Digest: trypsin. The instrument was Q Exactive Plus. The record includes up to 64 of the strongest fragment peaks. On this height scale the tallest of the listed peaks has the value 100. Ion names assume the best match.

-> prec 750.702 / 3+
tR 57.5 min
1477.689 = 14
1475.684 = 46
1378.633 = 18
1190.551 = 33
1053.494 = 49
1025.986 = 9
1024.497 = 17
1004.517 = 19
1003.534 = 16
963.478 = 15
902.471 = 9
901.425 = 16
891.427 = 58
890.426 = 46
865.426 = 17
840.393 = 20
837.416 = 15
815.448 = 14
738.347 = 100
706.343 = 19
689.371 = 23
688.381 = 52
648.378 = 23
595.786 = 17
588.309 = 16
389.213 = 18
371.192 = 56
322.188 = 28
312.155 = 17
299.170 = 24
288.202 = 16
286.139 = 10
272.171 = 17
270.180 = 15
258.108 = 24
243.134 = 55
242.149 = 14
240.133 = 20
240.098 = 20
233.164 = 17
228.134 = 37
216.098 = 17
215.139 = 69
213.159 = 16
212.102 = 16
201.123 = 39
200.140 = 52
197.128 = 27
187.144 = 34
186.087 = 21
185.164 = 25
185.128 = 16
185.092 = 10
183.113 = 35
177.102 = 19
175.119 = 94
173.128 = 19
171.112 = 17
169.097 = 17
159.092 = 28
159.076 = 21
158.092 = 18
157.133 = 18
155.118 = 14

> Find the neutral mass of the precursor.
Take the m/z, subtract 1.00728, multiply what remains by 3, and you get 2249.084 Da.

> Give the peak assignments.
{"y1+": 175.119, "y3+": 389.213, "y5+": 688.381, "y7+": 890.426, "y8+": 1053.494, "y9+": 1190.551, "y9++": 595.786, "y11+": 1378.633, "y12+": 1475.684, "y12++": 738.347, "y14++": 840.393, "b2+": 243.134, "b3+": 371.192, "y1-NH3+": 158.092, "a2+": 215.139, "int. TG": 159.076, "int. VT-CO": 173.128, "int. VT-H2O": 183.113, "int. PS": 185.092, "int. IV-CO": 185.164, "int. QV-CO": 200.140, "int. VT": 201.123, "int. IV": 213.159, "int. QV": 228.134, "int. EQ-H2O": 240.098, "int. EQ": 258.108, "int. PST": 286.139, "Imm-W": 159.092}

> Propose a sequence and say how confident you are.
IEQVTGFPSTHYSDWIVDR [99%]

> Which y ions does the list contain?
y1, y3, y5, y7, y8, y9, y11, y12 and y14.

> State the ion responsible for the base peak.
You are looking at y12++ at m/z 738.347, which corresponds to the last 12 residues (PSTHYSDWIVDR), charge 2+.

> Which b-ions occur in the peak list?
b2 and b3.

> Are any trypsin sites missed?
None.